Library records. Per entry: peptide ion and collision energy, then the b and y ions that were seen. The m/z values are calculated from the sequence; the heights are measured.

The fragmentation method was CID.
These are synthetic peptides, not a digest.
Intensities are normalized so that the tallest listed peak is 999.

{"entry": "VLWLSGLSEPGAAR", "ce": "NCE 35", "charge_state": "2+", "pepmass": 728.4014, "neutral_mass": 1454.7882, "x": [471.267, 687.342, 857.448, 944.480, 600.310, 622.325, 985.535, 769.461, 856.493, 399.239, 1057.564, 800.426, 599.355, 512.323, 656.377, 1210.647, 1243.643, 246.156, 1281.684, 374.215, 678.867, 1082.588, 1139.609, 317.193, 529.285, 213.160, 429.227, 344.175], "relInt": [999, 663, 508, 486, 475, 447, 406, 401, 217, 143, 139, 138, 129, 121, 119, 59, 44, 37, 18, 17, 17, 12, 9, 9, 7, 7, 1, 1], "assignment": ["y5", "y7", "y9", "y10", "y6", "y12^2+", "b9", "b7", "b8", "b3", "y11", "y8", "b5", "b4", "b6", "b12", "y12", "y2", "b13", "y4", "y13^2+", "b10", "b11", "y3", "y11^2+", "b2", "y9^2+", "y7^2+"]}

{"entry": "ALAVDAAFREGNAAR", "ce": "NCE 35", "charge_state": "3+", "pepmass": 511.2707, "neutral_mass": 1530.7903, "x": [674.342, 638.823, 589.289, 185.128, 256.166, 531.776, 460.738, 496.257, 355.234, 458.256, 617.300, 387.204, 488.258, 522.777, 470.261, 612.335, 730.884, 541.298, 551.288, 431.236, 643.828, 608.309, 759.404, 317.193, 175.119, 679.347, 246.156, 309.154, 159.100, 915.505, 1044.547, 773.401, 216.122], "relInt": [999, 216, 116, 64, 39, 36, 30, 27, 27, 23, 15, 12, 12, 9, 9, 8, 8, 5, 5, 4, 3, 3, 3, 2, 1, 1, 1, 1, 1, 1, 1, 1, 1], "assignment": ["y13^2+", "y12^2+", "y11^2+", "b2", "b3", "y10^2+", "y8^2+", "y9^2+", "b4", "b9^2+", "y6", "y7^2+", "y5", "b10^2+", "b5", "b7", "y14^2+", "b6", "b11^2+", "y4", "b13^2+", "b12^2+", "b8", "y3", "y1", "b14^2+", "y2", "y6^2+", "y3^2+", "b9", "b10", "y7", "y4^2+"]}

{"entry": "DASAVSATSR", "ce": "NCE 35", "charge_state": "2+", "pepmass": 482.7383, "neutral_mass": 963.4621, "x": [521.268, 444.209, 620.336, 434.236, 778.405, 345.140, 691.373, 389.706, 363.199, 531.241, 262.151, 274.103, 187.071, 602.278, 703.326, 175.119, 346.190, 425.225, 790.358, 310.672], "relInt": [999, 735, 553, 258, 233, 193, 173, 158, 155, 144, 105, 105, 100, 85, 71, 36, 33, 27, 25, 9], "assignment": ["y5", "b5", "y6", "y4", "y8", "b4", "y7", "y8^2+", "y3", "b6", "y2", "b3", "b2", "b7", "b8", "y1", "y7^2+", "y9^2+", "b9", "y6^2+"]}

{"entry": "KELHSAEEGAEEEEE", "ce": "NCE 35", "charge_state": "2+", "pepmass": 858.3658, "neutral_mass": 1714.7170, "x": [784.839, 720.318, 1181.543, 924.442, 1052.501, 795.400, 1310.586, 655.797, 508.288, 1439.629, 921.332, 792.289, 666.357, 1208.444, 1050.375, 1345.503, 591.275, 595.320, 981.464, 1121.412, 371.229, 664.231, 794.318, 1458.587, 535.188, 406.146, 735.268, 1587.629, 526.754, 277.103, 258.145, 491.235, 398.203, 1568.671, 673.255], "relInt": [999, 642, 343, 331, 274, 259, 224, 193, 168, 155, 124, 113, 112, 111, 101, 94, 86, 78, 77, 58, 54, 48, 45, 44, 39, 26, 26, 24, 22, 20, 11, 11, 6, 6, 2], "assignment": ["b14^2+", "b13^2+", "b11", "b8", "b10", "b7", "b12", "b12^2+", "b4", "b13", "y8", "y7", "b6", "y11", "y9", "y12", "b11^2+", "b5", "b9", "y10", "b3", "y5", "y14^2+", "y13", "y4", "y3", "y6", "y14", "b10^2+", "y2", "b2", "b9^2+", "b7^2+", "b14", "y12^2+"]}

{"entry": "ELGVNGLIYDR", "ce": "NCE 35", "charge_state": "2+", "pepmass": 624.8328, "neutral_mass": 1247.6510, "x": [850.442, 453.209, 566.293, 736.399, 1006.532, 290.146, 679.377, 796.456, 503.769, 399.224, 683.372, 513.267, 949.510, 243.134, 1074.547, 560.311, 570.288, 959.520, 300.155, 475.259, 425.725, 368.703, 340.192, 175.119], "relInt": [999, 894, 707, 595, 326, 125, 118, 100, 76, 64, 58, 53, 48, 38, 30, 26, 24, 22, 22, 18, 15, 4, 3, 2], "assignment": ["y7", "y3", "y4", "y6", "y9", "y2", "y5", "b8", "y9^2+", "b4", "b7", "b5", "y8", "b2", "b10", "y10^2+", "b6", "b9", "b3", "y8^2+", "y7^2+", "y6^2+", "y5^2+", "y1"]}

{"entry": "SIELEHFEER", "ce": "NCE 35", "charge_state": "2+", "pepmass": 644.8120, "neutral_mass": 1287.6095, "x": [717.331, 544.754, 846.374, 985.463, 580.273, 959.458, 1088.501, 304.162, 480.233, 330.166, 709.352, 433.204, 856.420, 359.169, 1114.505, 601.296, 201.123, 443.250, 572.293, 423.691, 355.179, 428.714], "relInt": [999, 896, 756, 502, 494, 449, 425, 410, 278, 226, 197, 175, 136, 109, 108, 101, 91, 85, 59, 49, 4, 3], "assignment": ["y5", "y8^2+", "y6", "b8", "y4", "y7", "y8", "y2", "y7^2+", "b3", "b6", "y3", "b7", "y5^2+", "b9", "y9^2+", "b2", "b4", "b5", "y6^2+", "b6^2+", "b7^2+"]}

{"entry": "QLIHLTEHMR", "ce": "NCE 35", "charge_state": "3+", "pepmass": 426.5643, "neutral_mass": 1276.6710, "x": [518.771, 393.700, 462.229, 355.234, 337.158, 706.425, 306.159, 443.218, 572.261, 222.113, 673.309, 575.313, 175.119, 242.150, 303.192, 492.293, 552.287, 486.767, 605.377, 786.393, 835.467], "relInt": [999, 708, 533, 247, 244, 178, 170, 154, 150, 147, 142, 124, 108, 85, 70, 61, 48, 42, 33, 17, 13], "assignment": ["y8^2+", "y6^2+", "y7^2+", "b3", "y5^2+", "b6", "y2", "y3", "y4", "y3^2+", "y5", "y9^2+", "y1", "b2", "b5^2+", "b4", "b9^2+", "b8^2+", "b5", "y6", "b7"]}